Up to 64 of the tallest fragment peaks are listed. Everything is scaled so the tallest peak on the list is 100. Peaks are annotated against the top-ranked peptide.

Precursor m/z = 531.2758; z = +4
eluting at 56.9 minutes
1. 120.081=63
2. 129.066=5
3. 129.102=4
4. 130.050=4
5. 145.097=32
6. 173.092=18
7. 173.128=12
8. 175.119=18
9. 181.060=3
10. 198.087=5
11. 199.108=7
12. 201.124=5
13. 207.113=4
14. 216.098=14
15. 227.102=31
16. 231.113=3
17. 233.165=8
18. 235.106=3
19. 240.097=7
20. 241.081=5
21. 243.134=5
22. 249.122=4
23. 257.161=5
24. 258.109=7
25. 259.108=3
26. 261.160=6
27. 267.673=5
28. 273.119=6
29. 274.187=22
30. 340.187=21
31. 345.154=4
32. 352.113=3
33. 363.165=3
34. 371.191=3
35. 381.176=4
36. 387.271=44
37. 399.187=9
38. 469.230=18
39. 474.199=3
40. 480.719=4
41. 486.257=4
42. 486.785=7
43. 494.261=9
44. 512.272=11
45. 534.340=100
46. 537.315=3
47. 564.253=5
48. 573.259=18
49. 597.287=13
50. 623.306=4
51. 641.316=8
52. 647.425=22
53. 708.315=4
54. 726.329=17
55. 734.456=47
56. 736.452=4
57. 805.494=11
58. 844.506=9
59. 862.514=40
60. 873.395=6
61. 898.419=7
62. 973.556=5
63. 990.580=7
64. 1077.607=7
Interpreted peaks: y1 +R (175.119), y2 +V (274.187), y3 +L (387.271), y4 +F (534.340), y4^2 (267.673), y5 +L (647.425), y6 +S (734.456), y7 +A (805.494), y8 +G (862.514), y9 +Q (990.580), y10 +S (1077.607), b2 +TA (173.092), b4 +PE (399.187), b5 +L (512.272), b6 +E (641.316), b8 +QE (898.419), y2-NH3 (257.161), y8-H2O (844.506), y9-NH3 (973.556), y9-H2O^2 (486.785), b4-H2O (381.176), b5-H2O (494.261), b6-H2O (623.306), a2 (145.097), a4 (371.191), internal-GA (129.066), internal-SL-CO (173.128), internal-SQ-H2O (198.087), internal-PE-CO (199.108), internal-SL (201.124), internal-FS-CO (207.113), internal-SQ (216.098), internal-PE (227.102), internal-LF-CO (233.165), internal-FS (235.106), internal-EQ-H2O (240.097), internal-EL (243.134), internal-EQ (258.109), internal-LF (261.160), internal-SQG (273.119), internal-PEL (340.187), internal-FSQ-H2O (345.154), internal-FSQ (363.165), internal-PELE (469.230), internal-PELEQ (597.287), internal-PELEQE (726.329), imm. F (120.081)
Suggested sequence: TAPELEQEFSQGASLFLVR
Estimated confidence: 0.99
PTMs: none
Formula: C95H148N24O31
Matched intensity: 90%
Bonds covered: 15 of 18
Protein match: Armadillo-like helical domain containing protein 1 (ARMH1, Q6PIY5)
Organism: Homo sapiens

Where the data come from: The sample derives from Homo sapiens. Proteolysis: trypsin. Which fragmentation method? HCD.